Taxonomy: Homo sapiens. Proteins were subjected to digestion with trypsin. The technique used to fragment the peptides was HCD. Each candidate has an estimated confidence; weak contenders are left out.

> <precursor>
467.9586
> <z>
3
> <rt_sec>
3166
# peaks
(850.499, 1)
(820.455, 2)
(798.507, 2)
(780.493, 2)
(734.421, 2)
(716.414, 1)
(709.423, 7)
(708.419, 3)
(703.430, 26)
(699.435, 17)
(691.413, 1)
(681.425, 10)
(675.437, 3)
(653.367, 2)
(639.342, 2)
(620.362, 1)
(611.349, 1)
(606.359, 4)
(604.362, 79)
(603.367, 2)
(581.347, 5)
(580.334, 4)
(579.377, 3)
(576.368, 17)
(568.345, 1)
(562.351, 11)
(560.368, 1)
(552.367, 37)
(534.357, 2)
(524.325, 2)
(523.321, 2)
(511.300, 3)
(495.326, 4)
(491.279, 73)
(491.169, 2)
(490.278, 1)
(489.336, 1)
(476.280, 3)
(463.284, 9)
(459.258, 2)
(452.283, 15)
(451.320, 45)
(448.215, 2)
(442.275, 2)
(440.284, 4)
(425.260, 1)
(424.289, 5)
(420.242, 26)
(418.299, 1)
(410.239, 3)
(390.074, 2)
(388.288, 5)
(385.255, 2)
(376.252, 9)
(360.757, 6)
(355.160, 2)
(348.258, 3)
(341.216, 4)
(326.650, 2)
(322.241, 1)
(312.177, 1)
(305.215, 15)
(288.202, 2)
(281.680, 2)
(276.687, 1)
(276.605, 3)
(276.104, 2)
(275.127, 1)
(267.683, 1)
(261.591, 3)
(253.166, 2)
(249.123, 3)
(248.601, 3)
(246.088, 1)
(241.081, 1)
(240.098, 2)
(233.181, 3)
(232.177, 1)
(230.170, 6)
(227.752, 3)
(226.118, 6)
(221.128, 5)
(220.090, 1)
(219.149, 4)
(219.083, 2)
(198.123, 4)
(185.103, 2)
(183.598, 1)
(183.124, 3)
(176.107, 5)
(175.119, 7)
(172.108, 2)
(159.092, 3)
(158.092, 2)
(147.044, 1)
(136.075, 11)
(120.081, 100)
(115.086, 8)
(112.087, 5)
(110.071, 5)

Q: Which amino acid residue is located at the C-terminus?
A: That is lysine (K).

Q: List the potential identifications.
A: (tmtpro)-DAIVFTK(tmtpro)
Confidence in the match: highly likely, 85%
Next best: (tmtpro)-DALVFTK(tmtpro) - less likely, 10%

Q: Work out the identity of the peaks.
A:
| m/z | ion |
|---|---|
| 120.08 | F immonium |
| 221.13 | int FT-CO |
| 249.12 | int FT |
| 267.68 | y2-H2O++ |
| 276.69 | y2++ |
| 305.22 | intact tag |
| 341.22 | y3-H2O++ |
| 420.24 | b1 |
| 451.32 | y1 |
| 463.28 | a2 |
| 491.28 | b2 |
| 534.36 | y2-H2O |
| 552.37 | y2 |
| 576.37 | a3 |
| 604.36 | b3 |
| 675.44 | a4 |
| 681.43 | y3-H2O |
| 699.44 | y3 |
| 703.43 | b4 |
| 780.49 | y4-H2O |
| 798.51 | y4 |
| 850.50 | b5 |

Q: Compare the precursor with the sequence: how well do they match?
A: The m/z calculates to 467.9581, so the error is +1.1 ppm.

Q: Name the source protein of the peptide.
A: MORC family CW-type zinc finger protein 3 (MORC3, Q14149), residues 114 to 120; number of other genes with the same peptide: 1.